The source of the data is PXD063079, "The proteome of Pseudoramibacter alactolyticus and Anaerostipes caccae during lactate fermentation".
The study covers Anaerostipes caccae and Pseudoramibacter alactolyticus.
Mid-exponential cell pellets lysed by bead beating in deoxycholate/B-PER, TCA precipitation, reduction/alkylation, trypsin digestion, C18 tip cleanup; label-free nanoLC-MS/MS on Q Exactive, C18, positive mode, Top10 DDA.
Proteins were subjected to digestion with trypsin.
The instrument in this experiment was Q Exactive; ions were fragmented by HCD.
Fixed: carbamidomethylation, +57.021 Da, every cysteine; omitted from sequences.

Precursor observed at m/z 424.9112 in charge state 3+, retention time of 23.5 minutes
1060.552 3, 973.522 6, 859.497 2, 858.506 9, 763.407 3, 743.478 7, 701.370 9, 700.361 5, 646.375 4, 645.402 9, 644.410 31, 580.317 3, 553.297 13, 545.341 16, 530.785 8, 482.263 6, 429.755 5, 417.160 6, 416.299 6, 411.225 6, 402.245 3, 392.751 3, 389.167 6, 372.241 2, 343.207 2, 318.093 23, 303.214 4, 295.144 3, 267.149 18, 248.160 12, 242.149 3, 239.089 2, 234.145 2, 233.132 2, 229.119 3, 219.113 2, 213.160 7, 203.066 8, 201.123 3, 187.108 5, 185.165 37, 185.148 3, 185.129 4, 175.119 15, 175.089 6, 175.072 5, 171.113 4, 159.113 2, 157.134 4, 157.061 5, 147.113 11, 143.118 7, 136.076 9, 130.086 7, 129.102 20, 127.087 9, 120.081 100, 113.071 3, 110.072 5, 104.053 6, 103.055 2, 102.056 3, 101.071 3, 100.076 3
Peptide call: LVSDDVVEIKR (near certain, 99%)
Theoretical neutral mass: 1271.7085 Da | Explained intensity: 35% | Backbone bonds with an ion: 10 of 10 | Protein: HPr kinase/phosphorylase (hprK, B0MAR1) | Protein positions: 179-189 | Species: Anaerostipes caccae | Measured neutral mass: 1271.712 Da | Order not fixed by the main ion series: none
Fragment matches: 185.165 = a2, 644.410 = y5, 318.093 = int. SDD, 545.341 = y4, 175.119 = y1, 858.506 = y7, 530.785 = y9++, 213.160 = b2, 743.478 = y6, 416.299 = y3, 417.160 = int. VSDD, 973.522 = y8, 429.755 = y7++, 303.214 = y2, 1060.552 = y9, 580.317 = y10++, 102.056 = immonium E, 372.241 = y6++